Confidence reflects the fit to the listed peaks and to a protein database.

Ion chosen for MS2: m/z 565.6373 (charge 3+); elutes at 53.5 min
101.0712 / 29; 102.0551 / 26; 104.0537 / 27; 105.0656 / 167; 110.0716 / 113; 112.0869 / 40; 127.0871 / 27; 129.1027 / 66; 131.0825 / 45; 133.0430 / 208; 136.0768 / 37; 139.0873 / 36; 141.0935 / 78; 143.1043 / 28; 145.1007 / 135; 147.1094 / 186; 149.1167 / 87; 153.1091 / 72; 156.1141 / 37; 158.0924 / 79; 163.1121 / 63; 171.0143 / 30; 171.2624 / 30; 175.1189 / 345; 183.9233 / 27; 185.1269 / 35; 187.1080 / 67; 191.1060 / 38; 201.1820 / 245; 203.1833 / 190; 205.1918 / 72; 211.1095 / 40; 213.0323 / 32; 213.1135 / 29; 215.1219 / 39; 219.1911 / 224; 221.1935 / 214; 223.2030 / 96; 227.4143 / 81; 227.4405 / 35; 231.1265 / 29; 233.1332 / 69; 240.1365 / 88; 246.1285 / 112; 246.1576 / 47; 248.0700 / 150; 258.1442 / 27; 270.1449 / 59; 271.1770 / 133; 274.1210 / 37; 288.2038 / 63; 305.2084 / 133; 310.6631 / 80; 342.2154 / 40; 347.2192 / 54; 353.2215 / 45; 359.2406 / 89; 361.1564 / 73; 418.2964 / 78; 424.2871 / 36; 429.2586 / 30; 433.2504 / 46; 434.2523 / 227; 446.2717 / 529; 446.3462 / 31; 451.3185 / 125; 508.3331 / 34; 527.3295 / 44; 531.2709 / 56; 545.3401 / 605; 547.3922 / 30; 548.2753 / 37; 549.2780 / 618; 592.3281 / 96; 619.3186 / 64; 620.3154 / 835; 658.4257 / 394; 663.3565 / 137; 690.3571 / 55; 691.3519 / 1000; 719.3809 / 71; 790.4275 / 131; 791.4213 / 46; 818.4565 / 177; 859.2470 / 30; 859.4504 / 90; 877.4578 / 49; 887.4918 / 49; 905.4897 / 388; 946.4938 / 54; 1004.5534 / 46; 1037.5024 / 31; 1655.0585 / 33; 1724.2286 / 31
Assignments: y1+ +R at 175.1189; y2+ +L at 288.2038; y3+ +A at 359.2406; y4+ +S at 446.2717; y5+ +V at 545.3401; y6+ +L at 658.4257; y7+ +C(cam) at 818.4565; y8+ +S at 905.4897; y9+ +V at 1004.5534; b1+ +(itraq8)-E at 434.2523; b2+ +D at 549.2780; b3+ +A at 620.3154; b4+ +A at 691.3519; b5+ +V at 790.4275; b6+ +S at 877.4578; b7+ +C(cam) at 1037.5024; y1-NH3+ at 158.0924; y2-NH3+ at 271.1770; y3-NH3+ at 342.2154; y5-H2O+ at 527.3295; b2-H2O+ at 531.2709; b6-H2O+ at 859.4504; a3+ at 592.3281; AL internal at 185.1269; VS internal at 187.1080; AVS-H2O internal at 240.1365; C(cam)L-CO internal at 246.1285; SC(cam) internal at 248.0700; AVS internal at 258.1442; C(cam)L internal at 274.1210; SC(cam)L internal at 361.1564; E immonium at 102.0551; R-NH3 immonium at 112.0869; C(cam) immonium at 133.0430
Proposed peptide: (itraq8)-EDAAVSC(cam)LVSALR
Reliability: confident
Formula: C64[13C]7H123N20[15N]O24S; Mass error: -4.4 ppm; Explained intensity: 62%; Source protein: FAS-associated death domain protein (FADD, A0A452DW12); Measured neutral mass: 1693.890 Da

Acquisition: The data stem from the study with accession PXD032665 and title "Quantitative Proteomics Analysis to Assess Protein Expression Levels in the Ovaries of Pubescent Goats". Biological source: Capra hircus. Experimental condition: strain: Anhui white goat; material: ovary; itraq mix: prepubertal and pubertal ovaries. Enzymatic digestion was performed using trypsin. Instrument | Q Exactive HF.